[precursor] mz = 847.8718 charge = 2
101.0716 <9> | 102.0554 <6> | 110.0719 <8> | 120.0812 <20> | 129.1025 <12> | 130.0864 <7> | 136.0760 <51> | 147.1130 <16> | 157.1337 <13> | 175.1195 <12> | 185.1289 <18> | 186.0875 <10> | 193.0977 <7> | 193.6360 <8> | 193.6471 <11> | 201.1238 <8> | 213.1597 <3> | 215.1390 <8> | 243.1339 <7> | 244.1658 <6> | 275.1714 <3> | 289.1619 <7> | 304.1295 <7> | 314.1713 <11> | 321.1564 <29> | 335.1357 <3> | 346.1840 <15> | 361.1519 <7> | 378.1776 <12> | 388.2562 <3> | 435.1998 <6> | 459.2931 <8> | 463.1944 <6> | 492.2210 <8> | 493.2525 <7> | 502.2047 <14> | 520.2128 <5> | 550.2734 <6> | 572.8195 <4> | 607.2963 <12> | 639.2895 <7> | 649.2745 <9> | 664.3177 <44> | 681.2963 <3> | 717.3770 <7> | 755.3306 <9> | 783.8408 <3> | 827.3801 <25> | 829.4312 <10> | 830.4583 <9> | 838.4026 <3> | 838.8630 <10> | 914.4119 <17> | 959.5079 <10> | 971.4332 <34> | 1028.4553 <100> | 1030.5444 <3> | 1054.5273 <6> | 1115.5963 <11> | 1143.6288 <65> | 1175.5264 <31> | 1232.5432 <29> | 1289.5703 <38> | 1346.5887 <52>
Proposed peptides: {"AGGYGGGFGGSYGGGFGGGR": "99%"}
Modifications: none
Chemical formula: C74H99N23O24
Precursor error: +3.4 ppm
Share of listed intensity explained: 62%
Backbone bonds with an ion: 17 of 19
Taxon: Homo sapiens
Precursor neutral mass: 1693.729 Da
Residues the ladder does not order: A1-G2
Fragment ions: 101.0716 -> a2, 120.0812 -> F immonium, 136.0760 -> Y immonium, 175.1195 -> y1, 186.0875 -> b3, 289.1619 -> y3, 335.1357 -> internal GGYG, 346.1840 -> y4, 435.1998 -> a6, 463.1944 -> b6, 492.2210 -> a7, 493.2525 -> y5, 502.2047 -> b7-18, 520.2128 -> b7, 550.2734 -> y6, 607.2963 -> y7, 649.2745 -> b8-18, 664.3177 -> y8, 755.3306 -> y17^2, 783.8408 -> y18^2, 827.3801 -> y9, 838.8630 -> parent-18^2, 914.4119 -> y10, 971.4332 -> y11, 1028.4553 -> y12, 1175.5264 -> y13, 1232.5432 -> y14, 1289.5703 -> y15, 1346.5887 -> y16

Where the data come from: Sample from Homo sapiens. The sample: material: saliva; clinical group: healthy; fraction: 3. Fragmented using HCD.